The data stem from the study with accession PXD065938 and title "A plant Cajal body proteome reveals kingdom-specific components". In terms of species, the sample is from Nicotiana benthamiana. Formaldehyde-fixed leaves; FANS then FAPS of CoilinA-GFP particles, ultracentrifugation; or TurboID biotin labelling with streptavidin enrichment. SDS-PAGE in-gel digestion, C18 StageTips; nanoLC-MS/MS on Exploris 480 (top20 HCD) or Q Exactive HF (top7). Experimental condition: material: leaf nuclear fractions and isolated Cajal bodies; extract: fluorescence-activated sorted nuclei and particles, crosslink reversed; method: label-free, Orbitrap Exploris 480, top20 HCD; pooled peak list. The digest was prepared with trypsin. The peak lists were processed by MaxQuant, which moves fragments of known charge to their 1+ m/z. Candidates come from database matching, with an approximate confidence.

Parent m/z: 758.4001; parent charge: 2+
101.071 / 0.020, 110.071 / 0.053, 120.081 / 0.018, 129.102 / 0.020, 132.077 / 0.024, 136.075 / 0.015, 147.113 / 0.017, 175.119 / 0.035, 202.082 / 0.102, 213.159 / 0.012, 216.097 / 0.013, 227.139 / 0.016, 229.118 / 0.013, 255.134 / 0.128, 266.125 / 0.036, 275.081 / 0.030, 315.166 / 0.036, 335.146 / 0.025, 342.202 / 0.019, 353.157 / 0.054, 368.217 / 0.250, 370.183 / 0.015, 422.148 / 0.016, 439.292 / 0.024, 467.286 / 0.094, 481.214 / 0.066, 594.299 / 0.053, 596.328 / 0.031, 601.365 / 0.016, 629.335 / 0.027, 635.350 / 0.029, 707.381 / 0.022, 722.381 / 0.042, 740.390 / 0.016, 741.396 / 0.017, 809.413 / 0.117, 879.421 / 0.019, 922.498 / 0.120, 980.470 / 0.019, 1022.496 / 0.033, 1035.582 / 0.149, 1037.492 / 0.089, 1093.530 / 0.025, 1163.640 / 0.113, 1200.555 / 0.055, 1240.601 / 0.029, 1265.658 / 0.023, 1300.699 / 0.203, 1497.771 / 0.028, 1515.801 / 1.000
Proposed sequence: SQHQLLSSPSIYR, 99%
Chemical formula: C66H106N20O21
Monoisotopic mass: 1514.7841 Da
Mass error: +1.0 ppm
Matched intensity: 33%
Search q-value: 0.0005
Residues the ladder does not order: S1-Q2, P9-Y12
Ions assigned: {"1300.699": "y11", "1035.582": "y9", "922.498": "y8", "809.413": "y7", "1163.640": "y10", "481.214": "b4", "353.157": "b3", "110.071": "Imm-H", "594.299": "b5", "722.381": "y6", "175.119": "y1", "635.350": "y5", "335.146": "b3-H2O", "707.381": "b6", "101.071": "Imm-Q", "136.075": "Imm-Y", "216.097": "b2"}